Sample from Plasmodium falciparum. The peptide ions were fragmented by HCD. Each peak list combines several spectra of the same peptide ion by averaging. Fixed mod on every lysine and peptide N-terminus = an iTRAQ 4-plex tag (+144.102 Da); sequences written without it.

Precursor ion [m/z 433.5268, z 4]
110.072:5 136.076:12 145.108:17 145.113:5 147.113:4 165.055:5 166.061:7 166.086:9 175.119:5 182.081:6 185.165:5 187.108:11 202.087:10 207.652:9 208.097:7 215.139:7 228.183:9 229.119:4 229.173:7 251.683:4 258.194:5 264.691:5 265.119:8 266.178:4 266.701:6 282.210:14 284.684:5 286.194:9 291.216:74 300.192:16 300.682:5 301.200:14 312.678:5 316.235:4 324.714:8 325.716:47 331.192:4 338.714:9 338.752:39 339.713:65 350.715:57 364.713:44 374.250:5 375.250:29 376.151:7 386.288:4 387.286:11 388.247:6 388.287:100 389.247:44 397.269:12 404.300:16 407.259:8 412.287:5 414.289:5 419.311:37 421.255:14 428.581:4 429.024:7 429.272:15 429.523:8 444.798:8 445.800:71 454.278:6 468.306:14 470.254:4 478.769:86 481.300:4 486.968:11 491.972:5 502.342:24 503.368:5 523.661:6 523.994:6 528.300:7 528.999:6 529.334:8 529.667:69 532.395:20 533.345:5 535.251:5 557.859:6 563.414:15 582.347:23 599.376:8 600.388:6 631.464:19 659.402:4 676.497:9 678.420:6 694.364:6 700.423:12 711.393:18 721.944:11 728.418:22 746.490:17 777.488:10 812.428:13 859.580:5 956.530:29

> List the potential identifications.
- IRANELDVLKK (almost certain, 99%)

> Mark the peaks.
388.29: y4++; 478.77: b7++; 291.22: y1; 445.80: y5++; 364.71: b5++; 338.75: y3++; 956.53: b7; 502.34: y6++; 582.35: b4-NH3; 728.42: b5; 711.39: b5-NH3; 145.11: whole tag; 300.19: b4++; 429.27: parent-NH3++++; 563.41: y2; 421.26: b6++; 282.21: y2++; 468.31: b3-NH3; 397.27: b2-NH3; 700.42: a5; 676.50: y3; 207.65: b2++; 599.38: b4; 429.52: parent-NH3++++ isotope; 429.02: parent-H2O++++; 528.30: b8++; 600.39: int DVLK; 557.86: y7-H2O++; 258.19: b1; 491.97: y10+++; 470.25: b7-NH3++; 386.29: int LK; 229.12: int LD; 659.40: y9++